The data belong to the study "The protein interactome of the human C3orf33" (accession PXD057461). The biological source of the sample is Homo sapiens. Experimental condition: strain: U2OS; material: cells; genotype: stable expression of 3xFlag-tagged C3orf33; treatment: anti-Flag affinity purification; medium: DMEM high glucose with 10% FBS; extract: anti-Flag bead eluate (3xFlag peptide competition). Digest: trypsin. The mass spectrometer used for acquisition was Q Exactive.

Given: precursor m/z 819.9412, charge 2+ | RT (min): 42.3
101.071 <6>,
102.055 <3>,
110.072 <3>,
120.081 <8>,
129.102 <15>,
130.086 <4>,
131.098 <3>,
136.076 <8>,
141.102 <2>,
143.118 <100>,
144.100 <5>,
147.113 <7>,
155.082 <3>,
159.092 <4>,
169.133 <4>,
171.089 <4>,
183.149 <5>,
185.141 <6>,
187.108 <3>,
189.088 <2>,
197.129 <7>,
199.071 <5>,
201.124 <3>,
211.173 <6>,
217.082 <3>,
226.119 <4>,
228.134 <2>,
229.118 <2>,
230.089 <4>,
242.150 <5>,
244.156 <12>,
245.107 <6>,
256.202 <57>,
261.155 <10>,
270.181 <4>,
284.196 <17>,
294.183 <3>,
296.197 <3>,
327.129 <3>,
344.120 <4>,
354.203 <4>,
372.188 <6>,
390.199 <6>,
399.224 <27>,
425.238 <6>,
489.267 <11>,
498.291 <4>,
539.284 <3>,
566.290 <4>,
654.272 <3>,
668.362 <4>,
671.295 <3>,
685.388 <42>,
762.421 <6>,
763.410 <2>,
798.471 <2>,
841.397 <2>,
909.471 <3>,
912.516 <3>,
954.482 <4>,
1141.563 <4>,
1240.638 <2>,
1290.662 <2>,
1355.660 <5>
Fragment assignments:
ion	m/z
y1 +K	147.113
y2 +N	261.155
y3 +E	390.199
y4 +V	489.267
y6 +PV	685.388
y7 +I	798.471
y8 +N	912.516
y11 +VND	1240.638
y12 +D	1355.660
b2 +[+57.0215]-IL	284.196
b3 +D	399.224
b4 +V	498.291
b7 +NDN	841.397
b8 +I	954.482
y1-H2O	129.102
y1-NH3	130.086
y3-H2O	372.188
y6-NH3	668.362
a1	143.118
a2	256.202
internal PV-CO	169.133
internal PV	197.129
internal LD-CO	201.124
internal NI	228.134
internal LD	229.118
internal PVV	296.197
internal NDN	344.120
internal PVVE	425.238
internal PVVEN	539.284
imm(E)	102.055
First choice: [+57.0215]-ILDVNDNIPVVENK, moderate
Precursor neutral mass: 1637.868 Da